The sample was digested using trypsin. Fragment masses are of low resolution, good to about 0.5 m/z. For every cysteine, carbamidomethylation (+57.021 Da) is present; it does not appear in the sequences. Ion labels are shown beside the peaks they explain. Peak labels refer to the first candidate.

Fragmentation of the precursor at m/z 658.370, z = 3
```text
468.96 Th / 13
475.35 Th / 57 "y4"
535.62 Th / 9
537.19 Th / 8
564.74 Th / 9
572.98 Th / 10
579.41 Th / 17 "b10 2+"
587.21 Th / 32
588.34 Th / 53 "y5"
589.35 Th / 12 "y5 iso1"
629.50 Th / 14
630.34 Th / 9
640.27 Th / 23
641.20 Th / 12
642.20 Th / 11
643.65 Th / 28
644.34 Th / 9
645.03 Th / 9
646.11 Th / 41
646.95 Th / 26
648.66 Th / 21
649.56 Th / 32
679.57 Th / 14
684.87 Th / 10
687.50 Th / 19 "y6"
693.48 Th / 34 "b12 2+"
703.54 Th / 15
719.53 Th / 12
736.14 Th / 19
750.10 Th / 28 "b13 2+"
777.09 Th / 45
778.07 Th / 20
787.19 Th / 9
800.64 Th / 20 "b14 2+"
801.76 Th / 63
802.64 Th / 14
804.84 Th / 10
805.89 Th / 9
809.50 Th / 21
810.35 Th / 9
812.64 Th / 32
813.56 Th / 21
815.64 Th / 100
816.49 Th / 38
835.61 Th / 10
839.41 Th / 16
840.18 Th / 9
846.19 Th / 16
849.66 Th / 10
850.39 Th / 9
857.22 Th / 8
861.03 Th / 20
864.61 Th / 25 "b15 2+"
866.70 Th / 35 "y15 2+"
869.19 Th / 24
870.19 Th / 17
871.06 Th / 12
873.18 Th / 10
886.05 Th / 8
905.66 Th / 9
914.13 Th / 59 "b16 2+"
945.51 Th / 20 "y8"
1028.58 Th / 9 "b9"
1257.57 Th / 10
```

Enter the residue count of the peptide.
17 residues.

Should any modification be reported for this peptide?
No, there is none to report.

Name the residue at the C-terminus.
Lysine (K)

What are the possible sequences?
IKPVTDNFLEEVLTQVK (high, 99%)

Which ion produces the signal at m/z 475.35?
m/z 475.35: y4, the last 4 residues (TQVK), charge 1+.

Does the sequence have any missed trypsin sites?
Zero.

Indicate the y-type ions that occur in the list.
y4, y5, y6, y8 and y15.

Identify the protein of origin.
Dystrophin (A0A8W8JFQ6), residues 2512 to 2528; the same sequence is also encoded elsewhere (other genes: 1).